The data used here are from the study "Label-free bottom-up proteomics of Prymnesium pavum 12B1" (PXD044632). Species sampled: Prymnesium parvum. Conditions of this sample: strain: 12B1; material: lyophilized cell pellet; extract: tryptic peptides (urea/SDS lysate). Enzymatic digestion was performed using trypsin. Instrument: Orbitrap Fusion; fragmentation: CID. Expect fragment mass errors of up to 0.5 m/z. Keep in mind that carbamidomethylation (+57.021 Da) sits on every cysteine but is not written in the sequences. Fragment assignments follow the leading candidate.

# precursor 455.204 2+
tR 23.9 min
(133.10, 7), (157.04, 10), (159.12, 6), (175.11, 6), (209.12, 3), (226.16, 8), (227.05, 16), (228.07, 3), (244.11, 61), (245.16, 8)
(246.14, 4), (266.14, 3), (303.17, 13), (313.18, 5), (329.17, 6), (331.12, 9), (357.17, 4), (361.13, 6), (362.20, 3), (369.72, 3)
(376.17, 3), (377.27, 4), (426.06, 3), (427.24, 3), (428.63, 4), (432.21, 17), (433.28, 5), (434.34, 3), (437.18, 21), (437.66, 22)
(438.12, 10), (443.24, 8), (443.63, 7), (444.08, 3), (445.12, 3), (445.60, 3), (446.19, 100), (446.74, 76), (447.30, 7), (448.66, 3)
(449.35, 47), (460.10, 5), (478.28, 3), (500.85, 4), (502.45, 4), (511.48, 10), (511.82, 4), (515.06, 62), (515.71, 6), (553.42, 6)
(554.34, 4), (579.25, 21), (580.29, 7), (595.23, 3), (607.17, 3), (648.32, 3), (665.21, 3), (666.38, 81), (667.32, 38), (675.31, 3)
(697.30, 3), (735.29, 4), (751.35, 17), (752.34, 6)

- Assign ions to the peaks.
  175.11,y1
246.14,y2
432.21,y4
579.25,y5
666.38,y6
244.11,b2
331.12,b3
478.28,b4
607.17,b5
735.29,b7
157.04,y1-18
648.32,y6-18
226.16,b2-18
227.05,b2-17
313.18,b3-18
460.10,b4-18
303.17,y3 or a3
446.19,parent-18^2+
433.28,y4 13C
580.29,y5 13C
667.32,y6 13C

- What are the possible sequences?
  DQSFEGAR - almost certain

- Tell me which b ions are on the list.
  b2, b3, b4, b5 and b7.

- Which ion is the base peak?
  m/z 446.19 corresponds to parent-18^2+, i.e. the whole peptide after loss of water.

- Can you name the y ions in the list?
  y1, y2, y4, y5 and y6.